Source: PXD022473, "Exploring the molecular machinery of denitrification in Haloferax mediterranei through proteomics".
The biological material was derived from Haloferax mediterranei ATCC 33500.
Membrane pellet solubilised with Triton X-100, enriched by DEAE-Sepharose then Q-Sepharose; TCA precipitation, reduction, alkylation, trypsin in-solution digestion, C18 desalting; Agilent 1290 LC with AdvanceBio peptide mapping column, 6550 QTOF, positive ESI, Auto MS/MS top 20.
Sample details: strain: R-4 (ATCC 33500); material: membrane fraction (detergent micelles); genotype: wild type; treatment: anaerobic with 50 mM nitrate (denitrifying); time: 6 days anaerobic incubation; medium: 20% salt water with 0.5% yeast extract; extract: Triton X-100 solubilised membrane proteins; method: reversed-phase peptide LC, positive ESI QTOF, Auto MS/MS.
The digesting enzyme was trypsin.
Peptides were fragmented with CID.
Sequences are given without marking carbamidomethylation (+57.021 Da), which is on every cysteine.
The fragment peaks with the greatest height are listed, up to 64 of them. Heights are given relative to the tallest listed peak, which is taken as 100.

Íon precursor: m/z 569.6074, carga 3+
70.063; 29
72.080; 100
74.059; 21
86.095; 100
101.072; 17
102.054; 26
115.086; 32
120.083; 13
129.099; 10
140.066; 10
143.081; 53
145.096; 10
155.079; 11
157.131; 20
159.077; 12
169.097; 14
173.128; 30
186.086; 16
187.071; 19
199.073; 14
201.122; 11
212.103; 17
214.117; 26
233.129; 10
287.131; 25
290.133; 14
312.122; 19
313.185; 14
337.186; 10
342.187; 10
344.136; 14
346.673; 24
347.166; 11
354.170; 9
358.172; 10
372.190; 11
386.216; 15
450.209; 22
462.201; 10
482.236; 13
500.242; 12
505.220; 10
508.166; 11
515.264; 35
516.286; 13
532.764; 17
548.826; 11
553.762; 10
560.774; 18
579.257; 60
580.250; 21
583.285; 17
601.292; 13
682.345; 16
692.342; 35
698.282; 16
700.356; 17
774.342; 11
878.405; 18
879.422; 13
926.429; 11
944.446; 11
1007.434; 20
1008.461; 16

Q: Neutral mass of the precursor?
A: The neutral mass is 1705.800 Da, from (m/z − 1.00728) × 3.

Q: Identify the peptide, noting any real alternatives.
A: AAATGQTVEDALEM[Oxidation]QR (firm, 99%)

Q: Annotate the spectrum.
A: 72.080 -> imm V; 74.059 -> imm T; 86.095 -> imm L/I; 101.072 -> imm Q; 102.054 -> imm E; 115.086 -> a2; 143.081 -> b2; 159.077 -> TG internal; 173.128 -> TV-CO internal; 186.086 -> GQ internal; 187.071 -> DA internal; 201.122 -> TV internal; 214.117 -> b3; 290.133 -> y4 2+; 346.673 -> y5 2+; 354.170 -> b5-H2O; 358.172 -> ATGQ internal; 372.190 -> b5; 386.216 -> y3-CH4SO; 450.209 -> y3; 482.236 -> b6-H2O; 500.242 -> b6; 553.762 -> y9 2+; 579.257 -> y4; 583.285 -> b7-H2O; 601.292 -> b7; 682.345 -> b8-H2O; 692.342 -> y5; 700.356 -> b8; 774.342 -> y14-NH3 2+; 878.405 -> y7; 926.429 -> b10-H2O; 944.446 -> b10; 1007.434 -> y8

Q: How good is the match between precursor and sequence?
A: m/z (calc) = 569.6053; error = +3.7 ppm.

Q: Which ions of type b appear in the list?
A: b2, b3, b5, b6, b7, b8 and b10.

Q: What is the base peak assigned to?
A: m/z 72.080 = imm V; the immonium ion of valine.

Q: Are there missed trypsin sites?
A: Zero missed sites.